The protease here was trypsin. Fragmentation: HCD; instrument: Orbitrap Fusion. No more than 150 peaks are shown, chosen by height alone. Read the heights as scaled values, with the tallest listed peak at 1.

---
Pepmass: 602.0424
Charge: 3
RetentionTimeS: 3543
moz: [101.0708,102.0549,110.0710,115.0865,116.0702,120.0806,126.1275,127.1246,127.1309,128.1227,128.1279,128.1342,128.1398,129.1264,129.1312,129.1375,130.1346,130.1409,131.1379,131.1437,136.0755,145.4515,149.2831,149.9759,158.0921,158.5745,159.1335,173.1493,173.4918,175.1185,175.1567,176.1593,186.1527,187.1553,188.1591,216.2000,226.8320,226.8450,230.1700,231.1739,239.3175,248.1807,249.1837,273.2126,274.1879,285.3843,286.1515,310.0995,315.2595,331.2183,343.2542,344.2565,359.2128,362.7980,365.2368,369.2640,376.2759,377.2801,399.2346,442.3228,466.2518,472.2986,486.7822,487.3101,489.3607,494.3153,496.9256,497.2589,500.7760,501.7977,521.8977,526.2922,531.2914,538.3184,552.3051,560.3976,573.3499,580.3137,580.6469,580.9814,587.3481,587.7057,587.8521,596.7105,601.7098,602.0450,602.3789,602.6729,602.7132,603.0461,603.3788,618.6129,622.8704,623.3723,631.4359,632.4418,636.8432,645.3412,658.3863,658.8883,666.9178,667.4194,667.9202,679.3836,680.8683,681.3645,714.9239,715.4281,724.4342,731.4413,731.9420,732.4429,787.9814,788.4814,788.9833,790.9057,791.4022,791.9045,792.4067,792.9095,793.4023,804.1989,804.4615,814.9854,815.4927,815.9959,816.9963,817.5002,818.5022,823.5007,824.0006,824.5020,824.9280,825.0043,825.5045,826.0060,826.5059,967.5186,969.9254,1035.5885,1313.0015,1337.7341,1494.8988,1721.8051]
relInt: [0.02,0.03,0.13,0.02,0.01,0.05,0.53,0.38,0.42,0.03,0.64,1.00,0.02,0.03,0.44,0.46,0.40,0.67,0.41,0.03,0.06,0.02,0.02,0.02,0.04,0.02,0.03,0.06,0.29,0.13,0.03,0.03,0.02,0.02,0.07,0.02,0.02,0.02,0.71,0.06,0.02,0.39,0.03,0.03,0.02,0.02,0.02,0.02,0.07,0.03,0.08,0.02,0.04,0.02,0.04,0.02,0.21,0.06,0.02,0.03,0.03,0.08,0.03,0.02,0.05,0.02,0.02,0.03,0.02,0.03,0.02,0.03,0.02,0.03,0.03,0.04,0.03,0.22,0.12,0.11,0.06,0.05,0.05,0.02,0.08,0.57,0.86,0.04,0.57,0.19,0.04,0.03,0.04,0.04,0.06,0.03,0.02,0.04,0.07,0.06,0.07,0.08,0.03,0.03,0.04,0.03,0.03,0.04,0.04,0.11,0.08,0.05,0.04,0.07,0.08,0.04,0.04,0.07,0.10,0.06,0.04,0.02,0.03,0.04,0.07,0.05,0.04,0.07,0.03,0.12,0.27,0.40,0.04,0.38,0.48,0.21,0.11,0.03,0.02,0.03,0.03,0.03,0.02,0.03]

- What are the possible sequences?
  [+229.1629]-IEGTK[+229.1629]GEAALK[+229.1629] (confidence 0.99)

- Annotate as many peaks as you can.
  102.0549,immonium E
126.1275,reporter
127.1246,reporter
127.1309,reporter
128.1227,reporter
128.1279,reporter
128.1342,reporter
128.1398,reporter
129.1264,reporter
129.1312,reporter
129.1375,reporter
130.1346,reporter
130.1409,reporter
131.1379,reporter
131.1437,reporter
230.1700,intact tag
231.1739,intact tag 13C
315.2595,a1
343.2542,b1
344.2565,b1 13C
376.2759,y1
377.2801,y1 13C
472.2986,b2
489.3607,y2
494.3153,b5++
560.3976,y3
587.3481,b7++
587.8521,b7++ 13C
602.0450,parent+++
602.3789,parent+++ 13C
602.7132,parent+++ 13C2
603.0461,parent+++ 13C3
622.8704,b8++
623.3723,b8++ 13C
631.4359,y4
632.4418,y4 13C
658.3863,b9++
658.8883,b9++ 13C
666.9178,y9++
667.4194,y9++ 13C
667.9202,y9++ 13C2
714.9239,b10++
715.4281,b10++ 13C
731.4413,y10++
731.9420,y10++ 13C
732.4429,y10++ 13C2
817.5002,y6
818.5022,y6 13C

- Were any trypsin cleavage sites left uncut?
  1 left uncut: after K5.

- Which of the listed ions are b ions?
  b1, b2, b5, b7, b8, b9 and b10.

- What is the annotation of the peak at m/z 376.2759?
  Identity of m/z 376.2759: y1 - the last residue (K), charge 1+.

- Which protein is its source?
  Titin (A0A8D0P1X1), residues 1556 to 1566 (other genes whose proteins hold it: 31).